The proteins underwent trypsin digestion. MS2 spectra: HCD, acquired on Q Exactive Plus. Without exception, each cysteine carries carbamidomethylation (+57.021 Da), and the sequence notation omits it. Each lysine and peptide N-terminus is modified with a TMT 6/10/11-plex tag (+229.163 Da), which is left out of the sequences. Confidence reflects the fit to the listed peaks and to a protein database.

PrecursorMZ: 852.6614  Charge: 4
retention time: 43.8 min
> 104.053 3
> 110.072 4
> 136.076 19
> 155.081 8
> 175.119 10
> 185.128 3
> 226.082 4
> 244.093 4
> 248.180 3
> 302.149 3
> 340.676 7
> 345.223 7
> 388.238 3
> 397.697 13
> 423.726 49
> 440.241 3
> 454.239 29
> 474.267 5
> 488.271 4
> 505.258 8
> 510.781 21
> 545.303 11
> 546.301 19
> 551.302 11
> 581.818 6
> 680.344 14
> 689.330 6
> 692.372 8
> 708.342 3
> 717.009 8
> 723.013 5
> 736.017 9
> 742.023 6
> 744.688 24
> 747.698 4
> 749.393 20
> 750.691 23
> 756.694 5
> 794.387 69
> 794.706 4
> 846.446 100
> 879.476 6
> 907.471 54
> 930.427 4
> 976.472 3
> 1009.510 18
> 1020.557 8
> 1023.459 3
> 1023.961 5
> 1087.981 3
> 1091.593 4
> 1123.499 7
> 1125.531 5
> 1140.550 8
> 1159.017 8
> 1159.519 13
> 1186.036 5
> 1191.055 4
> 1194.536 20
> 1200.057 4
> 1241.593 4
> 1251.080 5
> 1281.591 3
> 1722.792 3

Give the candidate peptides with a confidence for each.
GTYENLIAAAEGEHHENTTMYPGFAEVAR
Probability correct: 99%

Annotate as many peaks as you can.
  104.053 immonium M
  110.072 immonium H
  136.076 immonium Y
  155.081 internal-PG
  175.119 y1
  185.128 internal-IA
  226.082 internal-EN-H2O
  244.093 internal-EN
  302.149 internal-PGF
  345.223 y3
  388.238 b2
  423.726 y8^2
  474.267 y4
  505.258 y9^2
  545.303 y5
  551.302 b3
  680.344 b4
  689.330 b17^3
  692.372 y6
  723.013 b18^3
  749.393 y7
  756.694 b19^3
  794.387 b5
  846.446 y8
  879.476 a6
  907.471 b6
  930.427 y16^2
  976.472 b16^2
  1009.510 y9
  1020.557 b7
  1023.459 y18^2
  1023.961 y18^2 iso1
  1087.981 y19^2
  1091.593 b8
  1123.499 y20^2
  1125.531 b19-H2O^2
  1140.550 y10
  1159.017 y21^2
  1159.519 y21^2 iso1
  1191.055 b20-H2O^2
  1194.536 y22^2
  1200.057 b20^2
  1241.593 y11
  1251.080 y23^2
  1281.591 b21^2
  1722.792 y15